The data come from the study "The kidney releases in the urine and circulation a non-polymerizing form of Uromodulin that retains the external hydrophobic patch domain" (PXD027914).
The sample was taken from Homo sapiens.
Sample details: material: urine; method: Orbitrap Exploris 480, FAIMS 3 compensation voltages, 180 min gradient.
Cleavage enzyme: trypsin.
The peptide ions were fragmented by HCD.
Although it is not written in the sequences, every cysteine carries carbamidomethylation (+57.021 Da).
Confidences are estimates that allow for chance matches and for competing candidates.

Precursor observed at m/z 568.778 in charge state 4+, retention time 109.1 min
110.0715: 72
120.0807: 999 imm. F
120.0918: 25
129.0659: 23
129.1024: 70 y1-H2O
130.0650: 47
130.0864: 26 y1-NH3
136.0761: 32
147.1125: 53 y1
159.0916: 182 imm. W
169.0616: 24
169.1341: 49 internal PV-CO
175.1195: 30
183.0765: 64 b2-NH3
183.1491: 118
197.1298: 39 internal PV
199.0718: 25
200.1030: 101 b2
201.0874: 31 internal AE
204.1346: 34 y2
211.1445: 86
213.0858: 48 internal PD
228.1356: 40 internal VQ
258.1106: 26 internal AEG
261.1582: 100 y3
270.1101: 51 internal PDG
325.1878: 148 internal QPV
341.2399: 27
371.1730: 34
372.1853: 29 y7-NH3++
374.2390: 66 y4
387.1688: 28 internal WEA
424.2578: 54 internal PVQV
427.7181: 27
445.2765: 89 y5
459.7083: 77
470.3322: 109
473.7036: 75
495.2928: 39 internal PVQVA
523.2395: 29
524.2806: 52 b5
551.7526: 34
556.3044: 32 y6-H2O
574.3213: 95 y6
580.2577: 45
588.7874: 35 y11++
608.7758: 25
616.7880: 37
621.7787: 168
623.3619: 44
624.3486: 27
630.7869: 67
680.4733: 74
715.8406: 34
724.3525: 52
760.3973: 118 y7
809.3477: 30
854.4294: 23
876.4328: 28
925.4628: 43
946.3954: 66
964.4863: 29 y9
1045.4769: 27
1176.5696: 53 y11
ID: AQPVQVAEGSEPDGFWEALGGK (near certain, 99%)
PTMs: none | Chemical formula: C101H150N26O34 | Calculated monoisotopic mass: 2271.0808 Da | Bond coverage: 11 of 21 | Protein: Gelsolin (GSN, P06396) | Observed mass: 2271.083 Da